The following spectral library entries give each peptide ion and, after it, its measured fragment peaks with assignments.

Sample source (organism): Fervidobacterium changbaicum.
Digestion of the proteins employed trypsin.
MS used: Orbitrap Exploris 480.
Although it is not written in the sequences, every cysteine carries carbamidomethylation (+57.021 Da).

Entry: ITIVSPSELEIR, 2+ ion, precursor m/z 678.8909
120.081   22
129.102   15
133.061   6
136.076   25
147.113   8
159.092   6
173.129   11
175.119   16 y1
183.149   9
185.129   6
185.165   18
187.107   5
187.144   32 a2
188.071   7
197.128   30 b2-H2O
199.180   34
201.123   21
211.143   6
213.160   13
215.139   41 b2
216.097   13
217.155   5
221.128   7
226.542   75
226.574   21
227.175   24
229.155   10
244.166   17
263.140   6
269.114   14
288.203   9 y2
298.212   38
310.212   40 b3-H2O
314.211   6
328.222   8 b3
345.142   9
364.186   29
383.228   7
459.256   8
463.254   16
465.746   5 y8²⁺
531.273   6
535.253   10
536.281   10
564.324   6
583.275   5
630.315   6
651.343   11
659.370   10 y5
776.384   6
814.375   11
826.412   7
843.455   69 y7
885.413   8
886.435   5
912.477   6 y8-H2O
930.488   100 y8
1014.434   7
1015.451   6
1029.555   61 y9
1059.514   17
1060.534   8
1129.478   26
1142.638   22 y10
Probability correct: 0.99

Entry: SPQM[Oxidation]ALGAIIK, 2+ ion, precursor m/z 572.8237
120.081   78
126.091   5
129.102   34 y1-H2O
130.086   10 y1-NH3
136.076   33
147.113   27 y1
156.076   7
157.097   22 a2
157.133   10
159.091   11
171.112   6
175.119   15
177.101   7
183.113   8
185.092   15 b2
185.128   6
195.077   6
199.180   6
201.123   11
202.082   9
226.119   11
226.552   100
226.578   7
233.164   6
245.078   5
251.149   6
260.197   12 y2
262.116   5
321.156   9
322.157   9
377.510   5
444.191   5 internal-PQM[Oxidation]A
471.774   8
501.341   7 y5
529.306   15 y10²⁺
558.732   8
597.331   11
685.457   9 y7
768.492   9 y8-CH4SO
787.407   11
804.922   6
832.490   10 y8
845.497   6
896.552   6 y9-CH4SO
960.538   7 y9
Probability correct: 0.99

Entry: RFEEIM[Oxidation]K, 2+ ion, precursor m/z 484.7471
120.081   9 imm(F)
129.102   100 y1-H2O
130.086   29 y1-NH3
133.043   4
136.075   5
141.066   7
147.113   50 y1
147.126   5
159.112   3
165.014   4
173.128   3
175.119   13
211.108   3
212.140   7
225.098   7
226.119   12
226.542   36
230.150   17 y2-CH4SO
238.081   4
240.135   4
244.131   8
252.171   5
255.108   3
260.197   6
261.157   8
273.119   8 b4-NH3²⁺
276.137   5 y2-H2O
294.149   12 y2
304.177   3 b2
307.104   3
325.115   8
367.114   3
371.190   3
390.161   3
390.819   3
433.219   12 b3
435.228   5
442.277   6
443.743   12
444.239   14
450.240   3
451.250   4
452.748   82 p-CH4SO²⁺
456.263   3
466.113   3
476.751   5
533.288   6
534.268   10 a4
545.237   4 b4-NH3
562.261   73 b4
647.351   23 a5
658.326   4 b5-NH3
659.343   4
662.327   4
675.346   51 b5
689.315   4
714.388   4
730.392   9
748.394   5
758.385   18 b6-CH4SO
775.412   6
776.390   21
822.388   8 b6
840.404   5
Probability correct: 0.98

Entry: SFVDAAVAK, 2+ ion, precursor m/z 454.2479
120.081   18 imm(F)
129.102   4 y1-H2O
130.086   1 y1-NH3
144.080   2
147.113   5 y1
162.091   6
171.113   1 internal-AV
175.119   2
187.071   2 internal-DA
197.129   1
200.140   2 y2-H2O
207.113   100 a2
215.103   2 internal-VD
217.134   3
218.150   12 y2
219.150   5 internal-FV-CO
226.559   9
235.108   19 b2
242.151   2 internal-AAV
245.128   2
247.144   1 internal-FV
258.109   10 internal-DAA
286.140   6 internal-VDA
317.218   7 y3
329.184   3
357.177   16 internal-VDAA
388.254   4 y4
403.704   2
404.205   2
428.205   4
456.246   4
459.292   10 y5
463.208   2
562.274   3
574.319   19 y6
673.387   26 y7
709.342   3
806.398   1
807.396   1
Probability correct: 0.99